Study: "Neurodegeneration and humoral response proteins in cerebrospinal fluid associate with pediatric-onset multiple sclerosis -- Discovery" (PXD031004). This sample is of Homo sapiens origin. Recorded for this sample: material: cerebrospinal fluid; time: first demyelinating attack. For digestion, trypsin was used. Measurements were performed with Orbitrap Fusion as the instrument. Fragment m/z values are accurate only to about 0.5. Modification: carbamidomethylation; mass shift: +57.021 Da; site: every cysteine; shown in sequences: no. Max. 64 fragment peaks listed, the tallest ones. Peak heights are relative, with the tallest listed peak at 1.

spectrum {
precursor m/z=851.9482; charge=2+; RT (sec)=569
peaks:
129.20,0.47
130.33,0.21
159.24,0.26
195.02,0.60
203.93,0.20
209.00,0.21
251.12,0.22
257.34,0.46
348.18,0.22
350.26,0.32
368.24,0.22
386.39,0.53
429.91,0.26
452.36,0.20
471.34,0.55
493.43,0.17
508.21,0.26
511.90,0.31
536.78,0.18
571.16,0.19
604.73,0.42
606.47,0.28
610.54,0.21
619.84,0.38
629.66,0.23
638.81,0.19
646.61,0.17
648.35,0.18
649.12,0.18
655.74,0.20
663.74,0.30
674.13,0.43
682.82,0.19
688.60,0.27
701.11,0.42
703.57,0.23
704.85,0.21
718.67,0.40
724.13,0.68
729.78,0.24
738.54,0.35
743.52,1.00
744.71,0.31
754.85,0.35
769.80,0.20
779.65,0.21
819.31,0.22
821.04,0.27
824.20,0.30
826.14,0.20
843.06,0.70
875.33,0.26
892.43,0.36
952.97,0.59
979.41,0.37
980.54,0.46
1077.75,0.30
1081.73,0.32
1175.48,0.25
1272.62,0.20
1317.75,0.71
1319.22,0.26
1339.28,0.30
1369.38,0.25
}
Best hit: KKEPQISTTTHYNR
Assignment confidence: 90%
Precursor mass error: +1.2 ppm
Cleavages seen: 5 of 13
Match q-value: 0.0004
Protein: Receptor-type tyrosine-protein phosphatase zeta (PTPRZ1, P23471)
Organism: Homo sapiens
Precursor neutral mass: 1701.882 Da
Stretches of unproven order: P4-I6, T8-H11, Y12-R14
Labelled peaks: 257.34 is b2, 368.24 is b3-H2O, 386.39 is b3, 452.36 is y3, 724.13 is y12++, 843.06 is precursor-H2O++, 892.43 is y7, 979.41 is y8, 1317.75 is y11